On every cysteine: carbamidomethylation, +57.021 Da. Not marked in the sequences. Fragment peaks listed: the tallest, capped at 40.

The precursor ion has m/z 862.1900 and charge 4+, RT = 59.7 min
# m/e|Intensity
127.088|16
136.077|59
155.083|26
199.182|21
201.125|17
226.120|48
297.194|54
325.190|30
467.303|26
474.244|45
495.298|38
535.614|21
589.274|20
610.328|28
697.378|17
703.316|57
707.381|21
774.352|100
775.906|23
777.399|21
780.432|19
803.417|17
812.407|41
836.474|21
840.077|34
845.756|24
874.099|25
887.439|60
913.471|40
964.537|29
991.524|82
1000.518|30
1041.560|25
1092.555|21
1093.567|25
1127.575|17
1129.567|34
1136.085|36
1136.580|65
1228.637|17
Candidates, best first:
1. IAIGIDLGTTYSCVGVFQHGKVEIIANDQGNR [fairly confident]
Mods: only the fixed ones
Elemental formula: C150H241N43O48S
Theoretical neutral mass: 3444.7460 Da
Mass error: -4.4 ppm
Explained intensity: 44%
Cleavages seen: 12 of 31
Organism: Homo sapiens
Residues whose order the peaks leave open: I1-V14, G15-V16, F17-Q18, G20-K21, Q29-R32
Labelled peaks:
y4	474.244
y5	589.274
y6	703.316
y7	774.352
y8	887.439
y9	1000.518
y10	1129.567
y11	1228.637
y13++	707.381
y14++	775.906
y16++	913.471
y18++	991.524
Imm-Y	136.077

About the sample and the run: The origin of the sample is Homo sapiens. How were the ions fragmented? By HCD.